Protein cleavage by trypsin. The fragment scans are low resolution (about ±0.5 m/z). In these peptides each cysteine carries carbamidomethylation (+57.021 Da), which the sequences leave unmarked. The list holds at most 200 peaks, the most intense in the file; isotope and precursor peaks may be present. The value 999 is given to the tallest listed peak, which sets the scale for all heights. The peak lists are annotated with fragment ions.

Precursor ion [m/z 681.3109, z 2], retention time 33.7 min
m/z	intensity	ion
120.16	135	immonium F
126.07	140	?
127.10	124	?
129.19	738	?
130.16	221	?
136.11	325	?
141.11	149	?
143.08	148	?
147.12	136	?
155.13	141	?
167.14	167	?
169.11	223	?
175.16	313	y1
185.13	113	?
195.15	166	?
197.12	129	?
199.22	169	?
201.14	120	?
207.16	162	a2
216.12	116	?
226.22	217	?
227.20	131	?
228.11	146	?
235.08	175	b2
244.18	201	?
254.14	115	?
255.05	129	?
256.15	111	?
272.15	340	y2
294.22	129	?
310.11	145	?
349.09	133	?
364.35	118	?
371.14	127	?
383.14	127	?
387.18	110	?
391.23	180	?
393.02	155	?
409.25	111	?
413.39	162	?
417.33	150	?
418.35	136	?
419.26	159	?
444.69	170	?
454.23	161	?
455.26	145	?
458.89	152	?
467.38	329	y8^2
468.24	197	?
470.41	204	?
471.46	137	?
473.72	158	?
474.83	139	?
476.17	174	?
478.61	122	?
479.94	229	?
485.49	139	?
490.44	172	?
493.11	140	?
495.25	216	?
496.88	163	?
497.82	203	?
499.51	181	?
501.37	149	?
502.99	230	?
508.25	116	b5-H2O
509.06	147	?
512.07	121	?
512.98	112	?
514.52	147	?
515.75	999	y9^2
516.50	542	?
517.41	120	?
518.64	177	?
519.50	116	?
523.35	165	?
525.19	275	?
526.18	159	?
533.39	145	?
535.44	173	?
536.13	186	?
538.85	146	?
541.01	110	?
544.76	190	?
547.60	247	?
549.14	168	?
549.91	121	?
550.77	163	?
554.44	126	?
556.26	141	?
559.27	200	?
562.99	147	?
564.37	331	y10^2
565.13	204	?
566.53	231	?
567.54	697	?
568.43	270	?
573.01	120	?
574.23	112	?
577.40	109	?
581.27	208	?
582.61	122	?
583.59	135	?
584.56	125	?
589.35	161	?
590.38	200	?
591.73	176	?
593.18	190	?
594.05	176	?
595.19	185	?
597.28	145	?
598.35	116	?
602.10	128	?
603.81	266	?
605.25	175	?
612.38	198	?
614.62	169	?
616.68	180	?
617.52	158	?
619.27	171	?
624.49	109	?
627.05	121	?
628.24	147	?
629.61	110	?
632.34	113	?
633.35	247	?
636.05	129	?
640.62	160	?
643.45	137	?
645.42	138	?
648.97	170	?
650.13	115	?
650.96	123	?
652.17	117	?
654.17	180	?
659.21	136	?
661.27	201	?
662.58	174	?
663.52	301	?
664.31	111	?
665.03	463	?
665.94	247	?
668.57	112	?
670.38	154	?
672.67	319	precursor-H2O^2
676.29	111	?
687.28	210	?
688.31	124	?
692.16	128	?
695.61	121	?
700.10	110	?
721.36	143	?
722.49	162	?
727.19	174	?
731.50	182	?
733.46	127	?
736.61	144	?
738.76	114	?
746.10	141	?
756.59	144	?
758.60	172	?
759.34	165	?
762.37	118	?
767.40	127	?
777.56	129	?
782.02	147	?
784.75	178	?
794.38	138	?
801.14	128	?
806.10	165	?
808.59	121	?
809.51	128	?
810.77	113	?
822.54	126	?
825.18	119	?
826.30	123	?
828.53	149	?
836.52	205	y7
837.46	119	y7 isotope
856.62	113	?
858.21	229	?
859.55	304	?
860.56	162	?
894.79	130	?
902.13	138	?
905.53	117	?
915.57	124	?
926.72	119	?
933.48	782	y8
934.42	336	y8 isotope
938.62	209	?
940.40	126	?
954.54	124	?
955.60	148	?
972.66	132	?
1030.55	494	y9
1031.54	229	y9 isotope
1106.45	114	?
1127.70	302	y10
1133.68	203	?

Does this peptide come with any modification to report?
Yes. Reportable: oxidation on M1.

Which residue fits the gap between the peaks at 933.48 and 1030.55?
Gap: 97.07 | Match: proline (P) | Residue mass: 97.05

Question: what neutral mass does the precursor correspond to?
The calculation (m/z − 1.00728) × 2 returns 1360.607 Da.

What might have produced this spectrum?
M[Oxidation]SPPPSSFNEPR [very strong]

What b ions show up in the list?
b2.

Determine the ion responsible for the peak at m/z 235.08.
The ion at m/z 235.08 is b2, corresponding to the first 2 residues (MS), charge 1+.

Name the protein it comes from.
Ribonucleoprotein PTB-binding 1 (Raver1, Q9CW46), residues 625 to 636; it is shared, with other genes numbering 1.

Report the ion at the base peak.
The ion at m/z 515.75 is y9^2, corresponding to the last 9 residues (PPSSFNEPR), charge 2+.